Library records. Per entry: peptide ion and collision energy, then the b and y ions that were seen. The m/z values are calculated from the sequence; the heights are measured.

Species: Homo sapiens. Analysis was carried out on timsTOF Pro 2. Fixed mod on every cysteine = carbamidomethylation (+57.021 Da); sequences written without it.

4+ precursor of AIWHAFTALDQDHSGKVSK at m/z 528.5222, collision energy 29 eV
234.145 Th, 74 [y2]
333.213 Th, 42 [y3]
371.714 Th, 100 [y7^2]
461.308 Th, 56 [y4]
493.257 Th, 60 [y9^2]
508.267 Th, 21 [b4]
518.330 Th, 41 [y5]
550.770 Th, 76 [y10^2]
605.362 Th, 13 [y6]
607.312 Th, 90 [y11^2]
642.831 Th, 20 [y12^2]
693.355 Th, 46 [y13^2]
802.407 Th, 36 [y15^2]
857.448 Th, 9 [y8]
898.457 Th, 9 [b8]
985.506 Th, 25 [y9]
1100.533 Th, 45 [y10]
1284.654 Th, 22 [y12]

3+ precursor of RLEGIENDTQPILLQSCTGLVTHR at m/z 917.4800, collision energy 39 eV
578.783 Th, 49 [b10^2]
627.310 Th, 17 [b11^2]
683.852 Th, 84 [b12^2]
698.383 Th, 30 [b6]
740.394 Th, 16 [b13^2]
783.447 Th, 100 [y7]
796.936 Th, 29 [b14^2]
797.940 Th, 30 [y14^2]
860.965 Th, 69 [b15^2]
1028.501 Th, 44 [b9]
1030.510 Th, 43 [y9]
1176.602 Th, 14 [y21^2]
1271.652 Th, 14 [y11]

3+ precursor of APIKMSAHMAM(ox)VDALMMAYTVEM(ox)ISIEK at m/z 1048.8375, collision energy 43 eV
389.239 Th, 32 [y3]
476.271 Th, 38 [y4]
650.329 Th, 100 [y11^2]
980.477 Th, 35 [y17^2]
1140.540 Th, 10 [b21^2]
1155.034 Th, 27 [y20^2]
1205.061 Th, 44 [b22^2]
1228.613 Th, 87 [y10]
1284.626 Th, 52 [b12]
1430.691 Th, 25 [y12]

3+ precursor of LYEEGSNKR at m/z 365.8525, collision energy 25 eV
303.214 Th, 55 [y2]
417.257 Th, 56 [y3]
535.240 Th, 40 [b4]
561.310 Th, 77 [y5]
690.353 Th, 100 [y6]
819.396 Th, 68 [y7]

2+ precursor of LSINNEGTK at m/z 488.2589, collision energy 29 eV
248.160 Th, 31 [y2]
434.225 Th, 21 [y4]
548.267 Th, 68 [y5]
662.310 Th, 100 [y6]
671.336 Th, 16 [b6]
775.394 Th, 36 [y7]
862.427 Th, 42 [y8]